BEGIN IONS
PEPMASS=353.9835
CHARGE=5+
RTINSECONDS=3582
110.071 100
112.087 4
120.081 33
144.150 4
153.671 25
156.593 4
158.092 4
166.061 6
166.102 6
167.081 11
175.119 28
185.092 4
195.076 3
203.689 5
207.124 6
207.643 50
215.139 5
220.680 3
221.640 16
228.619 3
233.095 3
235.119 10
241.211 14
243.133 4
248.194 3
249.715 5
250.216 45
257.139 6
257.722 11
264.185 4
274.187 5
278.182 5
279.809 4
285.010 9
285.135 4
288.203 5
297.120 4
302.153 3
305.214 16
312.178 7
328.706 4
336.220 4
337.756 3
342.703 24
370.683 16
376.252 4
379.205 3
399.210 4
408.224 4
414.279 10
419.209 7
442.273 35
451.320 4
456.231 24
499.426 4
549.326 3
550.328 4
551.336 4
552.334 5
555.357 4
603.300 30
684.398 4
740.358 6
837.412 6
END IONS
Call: (+304.21)-HLEMNPHFGSHR
How sure: very high
Elemental formula: C71[13C]7H117N23[15N]2O20S
Calculated mass: 1764.8803 Da
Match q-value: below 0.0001
From protein: ATP-dependent RNA helicase A (DHX9, Q08211)
Taxon: Homo sapiens
Neutral mass: 1764.881 Da
Order not shown by the fragments: none
Fragment ions: 175.119 (y1) | 312.178 (y2) | 156.593 (y2++) | 399.210 (y3) | 456.231 (y4) | 228.619 (y4++) | 603.300 (y5) | 302.153 (y5++) | 740.358 (y6) | 370.683 (y6++) | 837.412 (y7) | 419.209 (y7++) | 279.809 (y7+++) | 442.273 (b1) | 221.640 (b1++) | 555.357 (b2) | 278.182 (b2++) | 684.398 (b3) | 342.703 (b3++) | 408.224 (b4++) | 158.092 (y1-NH3) | 414.279 (a1) | 207.124 (int PH-CO) | 215.139 (int LE-CO) | 235.119 (int PH) | 243.133 (int LE) | 257.139 (int HF-CO) | 285.135 (int HF) | 110.071 (imm H) | 112.087 (imm R-NH3) | 120.081 (imm F) | 305.214 (intact tag)

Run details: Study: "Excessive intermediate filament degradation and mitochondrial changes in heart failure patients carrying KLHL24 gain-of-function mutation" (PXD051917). The sample derives from Homo sapiens. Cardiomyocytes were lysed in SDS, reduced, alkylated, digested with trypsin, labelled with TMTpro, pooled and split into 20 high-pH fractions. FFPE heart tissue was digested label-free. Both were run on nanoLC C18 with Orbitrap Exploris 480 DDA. Enzyme: trypsin. Fragmentation by HCD; spectra measured on Orbitrap Exploris 480.